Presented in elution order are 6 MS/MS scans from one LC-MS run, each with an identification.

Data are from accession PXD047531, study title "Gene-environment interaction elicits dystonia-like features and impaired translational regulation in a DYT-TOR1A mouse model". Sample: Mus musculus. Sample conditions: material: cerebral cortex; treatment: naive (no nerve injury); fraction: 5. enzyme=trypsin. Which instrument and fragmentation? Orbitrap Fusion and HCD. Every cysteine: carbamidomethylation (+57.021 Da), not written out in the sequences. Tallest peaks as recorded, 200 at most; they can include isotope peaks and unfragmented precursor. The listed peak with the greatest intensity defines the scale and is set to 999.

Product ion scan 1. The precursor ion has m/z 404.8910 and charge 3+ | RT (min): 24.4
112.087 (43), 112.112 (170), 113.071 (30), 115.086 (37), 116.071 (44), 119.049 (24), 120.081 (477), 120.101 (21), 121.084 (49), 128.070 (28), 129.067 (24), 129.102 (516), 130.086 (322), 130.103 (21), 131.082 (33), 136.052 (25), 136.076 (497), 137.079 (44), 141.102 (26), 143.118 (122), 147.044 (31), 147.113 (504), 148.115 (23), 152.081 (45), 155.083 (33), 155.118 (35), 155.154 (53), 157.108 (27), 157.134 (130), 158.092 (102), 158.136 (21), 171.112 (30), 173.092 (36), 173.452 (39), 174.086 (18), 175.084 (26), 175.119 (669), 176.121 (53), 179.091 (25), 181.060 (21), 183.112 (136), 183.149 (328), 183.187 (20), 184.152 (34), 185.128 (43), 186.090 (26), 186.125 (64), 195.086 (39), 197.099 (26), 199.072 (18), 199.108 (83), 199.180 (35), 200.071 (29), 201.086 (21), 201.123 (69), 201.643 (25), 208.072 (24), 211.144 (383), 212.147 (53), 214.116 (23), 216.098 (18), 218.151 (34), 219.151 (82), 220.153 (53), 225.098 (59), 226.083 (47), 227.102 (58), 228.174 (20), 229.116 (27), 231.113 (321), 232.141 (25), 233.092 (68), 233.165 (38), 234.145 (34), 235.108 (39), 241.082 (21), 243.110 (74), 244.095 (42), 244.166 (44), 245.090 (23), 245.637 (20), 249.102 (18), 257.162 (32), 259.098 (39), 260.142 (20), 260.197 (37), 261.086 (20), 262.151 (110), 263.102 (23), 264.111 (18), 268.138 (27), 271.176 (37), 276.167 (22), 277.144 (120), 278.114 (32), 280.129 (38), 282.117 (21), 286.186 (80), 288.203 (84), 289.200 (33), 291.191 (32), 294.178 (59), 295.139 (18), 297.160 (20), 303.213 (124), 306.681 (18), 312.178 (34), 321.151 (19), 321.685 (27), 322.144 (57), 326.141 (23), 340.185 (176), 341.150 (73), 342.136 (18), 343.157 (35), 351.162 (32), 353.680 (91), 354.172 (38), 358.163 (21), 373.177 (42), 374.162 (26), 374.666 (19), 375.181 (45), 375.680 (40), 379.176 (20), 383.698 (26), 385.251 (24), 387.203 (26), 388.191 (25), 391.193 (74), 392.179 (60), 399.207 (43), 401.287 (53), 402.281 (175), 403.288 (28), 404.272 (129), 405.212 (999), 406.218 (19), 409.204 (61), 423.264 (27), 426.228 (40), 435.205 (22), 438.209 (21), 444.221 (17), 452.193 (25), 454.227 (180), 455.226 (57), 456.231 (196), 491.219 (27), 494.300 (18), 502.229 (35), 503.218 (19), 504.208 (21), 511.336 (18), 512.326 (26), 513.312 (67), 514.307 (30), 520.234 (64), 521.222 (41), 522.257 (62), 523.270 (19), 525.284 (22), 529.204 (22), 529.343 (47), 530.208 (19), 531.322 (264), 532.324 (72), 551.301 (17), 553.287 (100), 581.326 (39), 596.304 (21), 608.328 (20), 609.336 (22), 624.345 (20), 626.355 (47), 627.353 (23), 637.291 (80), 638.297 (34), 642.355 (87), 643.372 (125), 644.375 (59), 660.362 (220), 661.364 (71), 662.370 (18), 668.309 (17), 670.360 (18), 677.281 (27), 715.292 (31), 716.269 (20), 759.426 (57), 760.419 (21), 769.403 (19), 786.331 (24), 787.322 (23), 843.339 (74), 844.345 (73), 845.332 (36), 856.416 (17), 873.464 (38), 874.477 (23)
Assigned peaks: 175.12 y1; 303.21 y2; 402.28 y3; 201.64 y3^2+; 531.32 y4; 660.36 y5; 759.43 y6; 873.46 y7; 211.14 b2; 340.19 b3; 454.23 b4; 553.29 b5; 157.11 y1-H2O; 158.09 y1-NH3; 286.19 y2-NH3; 385.25 y3-NH3; 513.31 y4-H2O; 514.31 y4-NH3; 257.16 y4-H2O^2+; 642.36 y5-H2O; 321.69 y5-H2O^2+; 112.11 a1; 183.15 a2; 399.21 precursor-NH3^3+; 343.16 ENV internal; 112.09 immonium R-NH3; 176.12 y1 isotope; 184.15 a2 isotope; 212.15 b2 isotope; 403.29 y3 isotope; 532.32 y4 isotope; 661.36 y5 isotope; 662.37 y5 2nd isotope
Rank 1: (+26.02)-IAENVEEVKR
Certainty: 0.85
Intensity explained: 28%; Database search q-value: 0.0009; Source protein: Syntaxin-1A (Stx1a, O35526); Protein positions: 47-56; Taxon: Mus musculus; Measured neutral mass: 1211.651 Da

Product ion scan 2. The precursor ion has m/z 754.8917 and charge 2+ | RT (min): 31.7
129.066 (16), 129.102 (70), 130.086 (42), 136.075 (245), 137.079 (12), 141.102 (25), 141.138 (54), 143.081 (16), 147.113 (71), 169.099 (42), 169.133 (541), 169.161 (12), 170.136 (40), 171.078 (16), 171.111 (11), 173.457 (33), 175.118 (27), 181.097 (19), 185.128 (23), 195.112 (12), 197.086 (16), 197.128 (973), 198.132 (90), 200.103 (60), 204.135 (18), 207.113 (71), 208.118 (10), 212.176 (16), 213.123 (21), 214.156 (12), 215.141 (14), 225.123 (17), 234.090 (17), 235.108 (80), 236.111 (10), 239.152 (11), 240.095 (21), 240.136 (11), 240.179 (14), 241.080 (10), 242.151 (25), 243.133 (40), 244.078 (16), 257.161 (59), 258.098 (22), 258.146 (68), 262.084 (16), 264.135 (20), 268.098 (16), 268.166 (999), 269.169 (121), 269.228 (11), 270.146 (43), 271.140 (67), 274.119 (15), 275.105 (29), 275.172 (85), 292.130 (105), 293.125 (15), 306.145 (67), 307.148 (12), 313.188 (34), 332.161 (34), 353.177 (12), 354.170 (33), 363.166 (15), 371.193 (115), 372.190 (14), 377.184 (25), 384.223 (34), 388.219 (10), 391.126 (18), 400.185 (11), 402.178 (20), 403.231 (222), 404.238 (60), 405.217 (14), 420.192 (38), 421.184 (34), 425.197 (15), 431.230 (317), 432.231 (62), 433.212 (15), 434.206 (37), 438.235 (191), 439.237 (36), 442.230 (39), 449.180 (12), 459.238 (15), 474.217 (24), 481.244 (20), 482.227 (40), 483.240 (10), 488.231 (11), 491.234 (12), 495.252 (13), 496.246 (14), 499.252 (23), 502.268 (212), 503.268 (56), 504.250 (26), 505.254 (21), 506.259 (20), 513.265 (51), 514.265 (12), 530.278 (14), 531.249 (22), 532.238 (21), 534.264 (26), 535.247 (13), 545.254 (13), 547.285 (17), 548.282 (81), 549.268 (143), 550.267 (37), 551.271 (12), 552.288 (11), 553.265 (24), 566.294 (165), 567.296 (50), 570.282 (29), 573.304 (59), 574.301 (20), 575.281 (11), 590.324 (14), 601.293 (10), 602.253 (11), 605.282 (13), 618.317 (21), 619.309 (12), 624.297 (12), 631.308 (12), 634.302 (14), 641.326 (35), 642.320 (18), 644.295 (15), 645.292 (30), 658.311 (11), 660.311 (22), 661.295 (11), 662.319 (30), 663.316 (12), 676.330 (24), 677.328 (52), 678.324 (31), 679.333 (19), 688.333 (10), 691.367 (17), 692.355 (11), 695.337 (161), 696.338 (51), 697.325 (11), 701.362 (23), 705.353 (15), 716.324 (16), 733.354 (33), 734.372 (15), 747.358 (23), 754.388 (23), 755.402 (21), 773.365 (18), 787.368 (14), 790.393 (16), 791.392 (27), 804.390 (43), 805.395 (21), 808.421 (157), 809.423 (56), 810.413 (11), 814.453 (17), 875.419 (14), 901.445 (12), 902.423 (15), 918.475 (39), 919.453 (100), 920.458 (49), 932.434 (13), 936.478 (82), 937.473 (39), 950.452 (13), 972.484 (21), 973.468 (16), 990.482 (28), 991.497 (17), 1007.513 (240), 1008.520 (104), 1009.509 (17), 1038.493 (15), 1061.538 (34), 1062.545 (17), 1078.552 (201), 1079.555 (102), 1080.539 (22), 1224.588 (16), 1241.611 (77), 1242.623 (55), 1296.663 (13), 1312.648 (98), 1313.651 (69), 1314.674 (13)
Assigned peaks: 147.11 y1; 275.17 y2; 438.24 y3; 566.29 y4; 695.34 y5; 808.42 y6; 936.48 y7; 1007.51 y8; 1078.55 y9; 1241.61 y10; 1312.65 y11; 692.36 y12^2+; 197.13 b2; 268.17 b3; 431.23 b4; 502.27 b5; 573.30 b6; 701.36 b7; 814.45 b8; 129.10 y1-H2O; 130.09 y1-NH3; 257.16 y2-H2O; 258.15 y2-NH3; 548.28 y4-H2O; 549.27 y4-NH3; 677.33 y5-H2O; 791.39 y6-NH3; 918.48 y7-H2O; 919.45 y7-NH3; 990.48 y8-NH3; 495.25 y8-H2O^2+; 1061.54 y9-NH3; 1224.59 y10-NH3; 169.13 a2; 403.23 a4; 143.08 AA internal; 200.10 AQ internal; 207.11 AY-CO internal; 214.16 QL-CO internal; 215.14 LE-CO internal; 225.12 LE-H2O internal; 235.11 AY internal; 242.15 QL internal; 243.13 LE internal; 264.14 QY-CO internal; 271.14 AAQ internal; 292.13 QY internal; 306.15 AAY internal; 313.19 AQL internal; 371.19 QLE internal; 377.18 AAYA internal; 384.22 AAQL internal; 434.21 YAAQ internal; 442.23 AQLE internal; 499.25 QLEQ internal; 136.08 immonium Y; 137.08 immonium Y isotope; 170.14 a2 isotope; 198.13 b2 isotope; 208.12 AY-CO internal isotope; 236.11 AY internal isotope; 269.17 b3 isotope; 307.15 AAY internal isotope; 404.24 a4 isotope; 432.23 b4 isotope; 439.24 y3 isotope; 503.27 b5 isotope; 550.27 y4-NH3 isotope; 551.27 y4-NH3 2nd isotope; 567.30 y4 isotope; 696.34 y5 isotope; 809.42 y6 isotope; 920.46 y7-NH3 isotope; 937.47 y7 isotope; 1008.52 y8 isotope; 1062.55 y9-NH3 isotope; 1079.56 y9 isotope; 1242.62 y10 isotope; 1313.65 y11 isotope
Rank 1: (+26.02)-VAAYAAQLEQYQK
Certainty: 0.90
Intensity explained: 78%; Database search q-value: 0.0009; Source protein: Beta-soluble NSF attachment protein (Napb, P28663); Protein positions: 168-180; Taxon: Mus musculus; Measured neutral mass: 1507.769 Da

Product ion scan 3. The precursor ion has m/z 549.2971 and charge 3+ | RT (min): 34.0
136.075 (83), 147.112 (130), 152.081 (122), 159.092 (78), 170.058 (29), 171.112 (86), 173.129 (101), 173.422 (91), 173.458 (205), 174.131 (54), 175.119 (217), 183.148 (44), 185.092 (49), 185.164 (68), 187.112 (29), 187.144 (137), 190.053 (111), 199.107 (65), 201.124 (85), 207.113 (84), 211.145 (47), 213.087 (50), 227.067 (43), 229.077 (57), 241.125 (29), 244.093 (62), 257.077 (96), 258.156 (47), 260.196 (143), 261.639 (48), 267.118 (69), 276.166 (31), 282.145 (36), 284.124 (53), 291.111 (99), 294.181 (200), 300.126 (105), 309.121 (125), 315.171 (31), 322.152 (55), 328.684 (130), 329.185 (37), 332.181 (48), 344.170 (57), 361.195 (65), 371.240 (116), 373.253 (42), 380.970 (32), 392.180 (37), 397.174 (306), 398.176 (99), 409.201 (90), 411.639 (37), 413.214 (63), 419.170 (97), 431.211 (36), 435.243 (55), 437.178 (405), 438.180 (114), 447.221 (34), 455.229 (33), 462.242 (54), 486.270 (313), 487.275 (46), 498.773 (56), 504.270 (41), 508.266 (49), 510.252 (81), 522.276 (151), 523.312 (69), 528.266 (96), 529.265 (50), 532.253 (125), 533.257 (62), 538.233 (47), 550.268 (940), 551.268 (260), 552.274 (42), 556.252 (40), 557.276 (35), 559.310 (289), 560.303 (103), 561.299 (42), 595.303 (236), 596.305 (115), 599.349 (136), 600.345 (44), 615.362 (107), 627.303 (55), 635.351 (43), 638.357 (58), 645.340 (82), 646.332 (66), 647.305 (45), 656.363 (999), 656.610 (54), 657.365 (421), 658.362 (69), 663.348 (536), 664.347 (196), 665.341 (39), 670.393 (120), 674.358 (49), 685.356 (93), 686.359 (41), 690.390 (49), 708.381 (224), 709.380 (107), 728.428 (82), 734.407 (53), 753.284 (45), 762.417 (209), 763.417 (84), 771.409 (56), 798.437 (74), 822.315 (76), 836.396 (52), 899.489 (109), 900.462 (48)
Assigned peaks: 147.11 y1; 260.20 y2; 559.31 y5; 656.36 y6; 328.68 y6^2+; 309.12 b2; 437.18 b3; 663.35 b5; 332.18 b5^2+; 762.42 b6; 638.36 y6-H2O; 291.11 b2-H2O; 419.17 b3-H2O; 532.25 b4-H2O; 267.12 b4-NH3^2+; 645.34 b5-H2O; 152.08 a1; 635.35 a5; 282.15 PPS internal; 397.17 DPPS internal; 329.19 y6^2+ isotope; 398.18 DPPS internal isotope; 438.18 b3 isotope; 533.26 b4-H2O isotope; 657.37 y6 isotope; 658.36 y6 2nd isotope; 664.35 b5 isotope; 763.42 b6 isotope
Rank 1: (+42.01)-HEQILVLDPPSDLK
Certainty: 0.90
Intensity explained: 39%; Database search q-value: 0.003; Source protein: Vesicle-associated membrane protein-associated protein A (Vapa, Q9WV55); Protein positions: 11-24; Taxon: Mus musculus; Measured neutral mass: 1644.869 Da

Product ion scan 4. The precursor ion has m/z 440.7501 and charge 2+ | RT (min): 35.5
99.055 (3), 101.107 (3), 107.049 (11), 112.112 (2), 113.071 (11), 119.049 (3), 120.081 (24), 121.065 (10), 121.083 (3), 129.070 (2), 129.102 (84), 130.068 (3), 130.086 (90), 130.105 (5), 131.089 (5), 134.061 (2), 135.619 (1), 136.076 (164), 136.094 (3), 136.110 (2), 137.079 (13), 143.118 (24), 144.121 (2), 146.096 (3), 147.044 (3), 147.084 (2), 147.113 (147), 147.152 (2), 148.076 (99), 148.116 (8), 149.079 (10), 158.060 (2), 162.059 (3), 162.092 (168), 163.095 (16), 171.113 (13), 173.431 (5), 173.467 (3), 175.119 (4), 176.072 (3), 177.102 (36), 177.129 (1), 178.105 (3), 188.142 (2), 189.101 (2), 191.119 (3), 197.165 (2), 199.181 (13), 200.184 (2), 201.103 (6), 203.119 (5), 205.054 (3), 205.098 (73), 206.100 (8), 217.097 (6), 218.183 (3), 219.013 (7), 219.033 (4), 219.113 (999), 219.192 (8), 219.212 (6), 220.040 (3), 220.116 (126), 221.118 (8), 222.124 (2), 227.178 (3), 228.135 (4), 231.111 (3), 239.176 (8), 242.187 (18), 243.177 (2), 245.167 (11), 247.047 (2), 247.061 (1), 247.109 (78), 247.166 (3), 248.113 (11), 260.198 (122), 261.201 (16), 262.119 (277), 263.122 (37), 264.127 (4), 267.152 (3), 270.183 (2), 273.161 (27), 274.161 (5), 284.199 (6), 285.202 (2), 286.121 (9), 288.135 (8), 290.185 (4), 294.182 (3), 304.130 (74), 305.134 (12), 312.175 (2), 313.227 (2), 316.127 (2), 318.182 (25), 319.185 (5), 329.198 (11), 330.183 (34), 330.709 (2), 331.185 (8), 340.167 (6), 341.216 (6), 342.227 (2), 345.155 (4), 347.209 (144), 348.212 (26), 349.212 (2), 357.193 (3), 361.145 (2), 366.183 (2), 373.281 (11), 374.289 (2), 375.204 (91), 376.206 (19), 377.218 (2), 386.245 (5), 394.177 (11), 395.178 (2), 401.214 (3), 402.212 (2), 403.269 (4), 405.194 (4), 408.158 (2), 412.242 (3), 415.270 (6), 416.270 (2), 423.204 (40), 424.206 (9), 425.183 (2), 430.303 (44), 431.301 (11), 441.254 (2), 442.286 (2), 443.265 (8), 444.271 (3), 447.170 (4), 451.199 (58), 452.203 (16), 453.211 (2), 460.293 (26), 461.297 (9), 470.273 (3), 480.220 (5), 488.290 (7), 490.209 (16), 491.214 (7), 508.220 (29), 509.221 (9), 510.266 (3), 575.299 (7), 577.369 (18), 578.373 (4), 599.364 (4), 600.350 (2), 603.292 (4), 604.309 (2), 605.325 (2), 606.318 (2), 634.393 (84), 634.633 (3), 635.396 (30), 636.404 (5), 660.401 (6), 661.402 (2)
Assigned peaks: 147.11 y1; 260.20 y2; 373.28 y3; 430.30 y4; 577.37 y5; 634.39 y6; 247.11 b2; 304.13 b3; 451.20 b4; 508.22 b5; 129.10 y1-H2O; 130.09 y1-NH3; 242.19 y2-H2O; 286.12 b3-H2O; 490.21 b5-H2O; 603.29 b6-H2O; 219.11 a2; 423.20 a4; 143.12 GL-CO internal; 171.11 GL internal; 177.10 GF-CO internal; 199.18 LI-CO internal; 205.10 GF internal; 227.18 LI internal; 262.12 GFG internal; 284.20 GLI internal; 318.18 FGL internal; 375.20 GFGL internal; 425.18 YGFG internal; 101.11 immonium K; 120.08 immonium F; 136.08 immonium Y; 121.08 immonium F isotope; 130.11 y1-H2O isotope; 131.09 y1-NH3 isotope; 137.08 immonium Y isotope; 144.12 GL-CO internal isotope; 148.12 y1 isotope; 178.11 GF-CO internal isotope; 200.18 LI-CO internal isotope; 206.10 GF internal isotope; 248.11 b2 isotope; 261.20 y2 isotope; 263.12 GFG internal isotope; 264.13 GFG internal 2nd isotope; 285.20 GLI internal isotope; 305.13 b3 isotope; 319.19 FGL internal isotope; 376.21 GFGL internal isotope; 424.21 a4 isotope; 452.20 b4 isotope; 453.21 b4 2nd isotope; 491.21 b5-H2O isotope; 509.22 b5 isotope; 578.37 y5 isotope; 635.40 y6 isotope; 636.40 y6 2nd isotope
Rank 1: (+26.02)-GYGFGLIK
Certainty: 0.90
Intensity explained: 73%; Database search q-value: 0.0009; Source protein: Non-selective voltage-gated ion channel VDAC1 (Vdac1, Q60932); Protein positions: 34-41; Taxon: Mus musculus; Measured neutral mass: 879.486 Da

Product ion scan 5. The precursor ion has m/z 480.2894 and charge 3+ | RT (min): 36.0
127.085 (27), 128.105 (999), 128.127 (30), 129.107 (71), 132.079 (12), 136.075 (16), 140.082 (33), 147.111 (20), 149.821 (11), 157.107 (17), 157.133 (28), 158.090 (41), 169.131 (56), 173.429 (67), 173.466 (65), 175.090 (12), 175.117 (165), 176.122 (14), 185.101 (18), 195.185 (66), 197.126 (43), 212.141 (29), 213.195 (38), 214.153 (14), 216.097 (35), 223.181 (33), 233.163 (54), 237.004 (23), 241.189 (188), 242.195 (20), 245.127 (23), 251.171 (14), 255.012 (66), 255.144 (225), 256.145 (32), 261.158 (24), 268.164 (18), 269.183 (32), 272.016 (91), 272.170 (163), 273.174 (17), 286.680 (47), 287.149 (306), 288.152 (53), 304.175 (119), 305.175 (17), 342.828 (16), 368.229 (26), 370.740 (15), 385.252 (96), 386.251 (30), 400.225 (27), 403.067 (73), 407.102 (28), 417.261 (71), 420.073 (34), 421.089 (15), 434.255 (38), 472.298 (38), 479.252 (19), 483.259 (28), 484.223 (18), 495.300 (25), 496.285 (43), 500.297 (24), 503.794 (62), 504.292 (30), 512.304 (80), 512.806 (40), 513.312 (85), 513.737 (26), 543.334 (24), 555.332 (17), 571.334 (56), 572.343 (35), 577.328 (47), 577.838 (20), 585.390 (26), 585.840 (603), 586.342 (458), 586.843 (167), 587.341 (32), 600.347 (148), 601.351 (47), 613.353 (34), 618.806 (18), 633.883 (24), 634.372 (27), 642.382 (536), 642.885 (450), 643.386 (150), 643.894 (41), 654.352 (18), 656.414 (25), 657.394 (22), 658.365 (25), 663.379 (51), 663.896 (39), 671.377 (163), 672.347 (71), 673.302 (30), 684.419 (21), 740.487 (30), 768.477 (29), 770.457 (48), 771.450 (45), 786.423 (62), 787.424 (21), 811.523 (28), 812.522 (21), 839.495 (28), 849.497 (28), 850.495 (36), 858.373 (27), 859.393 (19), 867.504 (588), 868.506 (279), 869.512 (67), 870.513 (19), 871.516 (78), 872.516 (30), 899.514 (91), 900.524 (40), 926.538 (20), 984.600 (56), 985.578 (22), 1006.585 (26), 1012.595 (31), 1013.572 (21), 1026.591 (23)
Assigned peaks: 175.12 y1; 272.17 y2; 385.25 y3; 513.31 y4; 600.35 y5; 671.38 y6; 770.46 y7; 867.50 y8; 434.26 y8^2+; 512.30 y9^2+; 585.84 y10^2+; 642.38 y11^2+; 269.18 b2; 286.68 b4^2+; 768.48 b6; 839.50 b7; 926.54 b8; 157.11 y1-H2O; 158.09 y1-NH3; 255.14 y2-NH3; 368.23 y3-NH3; 495.30 y4-H2O; 496.29 y4-NH3; 654.35 y6-NH3; 849.50 y8-H2O; 850.50 y8-NH3; 1006.59 y9-NH3; 503.79 y9-NH3^2+; 577.33 y10-NH3^2+; 251.17 b2-H2O; 555.33 b4-NH3; 128.11 a1; 241.19 a2; 169.13 PV-CO internal; 197.13 PV internal; 216.10 SQ internal; 233.16 LF-CO internal; 261.16 LF internal; 268.16 PVA internal; 304.18 FR internal; 417.26 LFR internal; 500.30 FRPV internal; 129.11 a1 isotope; 176.12 y1 isotope; 242.20 a2 isotope; 256.15 y2-NH3 isotope; 273.17 y2 isotope; 305.18 FR internal isotope; 504.29 y9-NH3^2+ isotope; 512.81 y9^2+ isotope; 586.34 y10^2+ isotope; 586.84 y10^2+ 2nd isotope; 587.34 y10^2+ 3rd isotope; 601.35 y5 isotope; 642.89 y11^2+ isotope; 643.39 y11^2+ 2nd isotope; 868.51 y8 isotope; 869.51 y8 2nd isotope; 870.51 y8 3rd isotope
Rank 1: (+42.01)-ILFRPVASQLPR
Certainty: 0.90
Intensity explained: 72%; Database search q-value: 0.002; Source protein: Prohibitin 1 (Phb1, P67778); Protein positions: 94-105; Taxon: Mus musculus; Measured neutral mass: 1437.846 Da

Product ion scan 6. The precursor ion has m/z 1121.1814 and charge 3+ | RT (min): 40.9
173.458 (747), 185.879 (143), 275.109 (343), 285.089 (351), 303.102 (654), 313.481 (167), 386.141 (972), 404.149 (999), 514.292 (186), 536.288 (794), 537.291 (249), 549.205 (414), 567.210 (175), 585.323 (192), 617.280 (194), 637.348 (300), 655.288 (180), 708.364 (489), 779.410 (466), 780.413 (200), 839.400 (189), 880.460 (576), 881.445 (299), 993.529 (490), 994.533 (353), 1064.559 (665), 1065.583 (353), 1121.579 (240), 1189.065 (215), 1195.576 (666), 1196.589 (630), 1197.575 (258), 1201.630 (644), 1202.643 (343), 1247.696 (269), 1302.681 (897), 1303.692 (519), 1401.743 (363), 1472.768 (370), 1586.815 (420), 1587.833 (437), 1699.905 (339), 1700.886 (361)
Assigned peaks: 536.29 y4; 708.36 y6; 779.41 y7; 880.46 y8; 993.53 y9; 1064.56 y10; 1201.63 y11; 1302.68 y12; 1401.74 y13; 1472.77 y14; 1586.82 y15; 1699.91 y16; 303.10 b2; 404.15 b3; 567.21 b4; 285.09 b2-H2O; 386.14 b3-H2O; 549.21 b4-H2O; 275.11 a2; 537.29 y4 isotope; 780.41 y7 isotope; 994.53 y9 isotope; 1202.64 y11 isotope; 1303.69 y12 isotope
Rank 1: (+26.02)-M(+15.99)ETYCNSGSTDTSSVINAVTHALTAATPYTR
Certainty: 0.90
Intensity explained: 67%; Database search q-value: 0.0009; Source protein: D-beta-hydroxybutyrate dehydrogenase, mitochondrial (Bdh1, Q80XN0); Protein positions: 284-314; Taxon: Mus musculus; Measured neutral mass: 3360.522 Da